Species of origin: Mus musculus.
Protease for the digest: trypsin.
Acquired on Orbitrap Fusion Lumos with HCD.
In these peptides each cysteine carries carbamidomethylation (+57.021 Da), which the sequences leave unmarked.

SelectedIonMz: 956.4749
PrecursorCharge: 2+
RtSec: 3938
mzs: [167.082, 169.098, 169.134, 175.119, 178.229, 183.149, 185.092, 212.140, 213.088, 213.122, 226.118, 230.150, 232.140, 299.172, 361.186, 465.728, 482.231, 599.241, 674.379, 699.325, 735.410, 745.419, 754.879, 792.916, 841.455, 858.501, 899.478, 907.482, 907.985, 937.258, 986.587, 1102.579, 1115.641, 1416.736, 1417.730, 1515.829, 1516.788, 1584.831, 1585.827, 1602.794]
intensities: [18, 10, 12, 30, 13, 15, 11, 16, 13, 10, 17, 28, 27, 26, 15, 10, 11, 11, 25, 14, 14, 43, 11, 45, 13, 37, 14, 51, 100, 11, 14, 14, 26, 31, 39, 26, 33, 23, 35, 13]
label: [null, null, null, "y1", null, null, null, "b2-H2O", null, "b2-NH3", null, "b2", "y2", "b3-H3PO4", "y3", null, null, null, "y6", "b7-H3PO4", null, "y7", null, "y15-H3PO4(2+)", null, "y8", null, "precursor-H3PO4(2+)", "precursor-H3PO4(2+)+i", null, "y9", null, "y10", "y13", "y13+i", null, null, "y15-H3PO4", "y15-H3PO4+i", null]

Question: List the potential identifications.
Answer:
* TKS[Phospho]VGEDEKLASLLEGR, confident

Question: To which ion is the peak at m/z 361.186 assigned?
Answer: Ion: y3. m/z: 361.186. Corresponds to the last 3 residues (EGR), charge 1+.

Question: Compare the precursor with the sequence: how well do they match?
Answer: Taking 956.4748 as the calculated m/z, the error equals +0.1 ppm.